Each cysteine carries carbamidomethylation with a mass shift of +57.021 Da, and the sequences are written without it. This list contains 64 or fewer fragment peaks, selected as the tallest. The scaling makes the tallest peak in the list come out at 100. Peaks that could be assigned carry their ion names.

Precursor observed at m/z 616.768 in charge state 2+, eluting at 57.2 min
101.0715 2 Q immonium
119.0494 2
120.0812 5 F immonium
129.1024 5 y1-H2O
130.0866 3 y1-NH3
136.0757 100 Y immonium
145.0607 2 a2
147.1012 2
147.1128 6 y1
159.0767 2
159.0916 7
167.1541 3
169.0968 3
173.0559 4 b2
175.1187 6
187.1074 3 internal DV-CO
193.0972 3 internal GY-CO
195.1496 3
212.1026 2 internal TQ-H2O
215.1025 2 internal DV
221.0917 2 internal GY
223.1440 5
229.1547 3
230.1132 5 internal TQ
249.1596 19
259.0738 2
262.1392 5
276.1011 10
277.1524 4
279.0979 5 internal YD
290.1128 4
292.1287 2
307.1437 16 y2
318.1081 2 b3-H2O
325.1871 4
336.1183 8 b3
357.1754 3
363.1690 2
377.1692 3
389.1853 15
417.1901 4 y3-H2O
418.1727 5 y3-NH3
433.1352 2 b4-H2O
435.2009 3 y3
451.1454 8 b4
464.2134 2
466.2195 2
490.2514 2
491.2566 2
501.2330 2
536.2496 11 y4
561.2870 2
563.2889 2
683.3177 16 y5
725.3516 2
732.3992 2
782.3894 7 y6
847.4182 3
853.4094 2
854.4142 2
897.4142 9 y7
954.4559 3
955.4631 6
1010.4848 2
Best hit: DGYDVFTQCK
Match probability: 0.99
Also possible: -
Formula: C53H77N13O19S | Calculated monoisotopic mass: 1231.5179 Da | Backbone bonds with an ion: 8 of 9 | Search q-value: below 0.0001 | Protein match: 5'-nucleotidase (CHLRE_03g180450v5, A0A2K3DXP6) | Neutral mass: 1231.521 Da | Order taken from the database: D1-G2

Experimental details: Organism of origin: Chlamydomonas reinhardtii. Sample details: strain: 21gr (CC-1690, mt+); genotype: wild type; material: cilia. The sample was digested using trypsin. MS instrument: Q Exactive HF | fragmentation: HCD.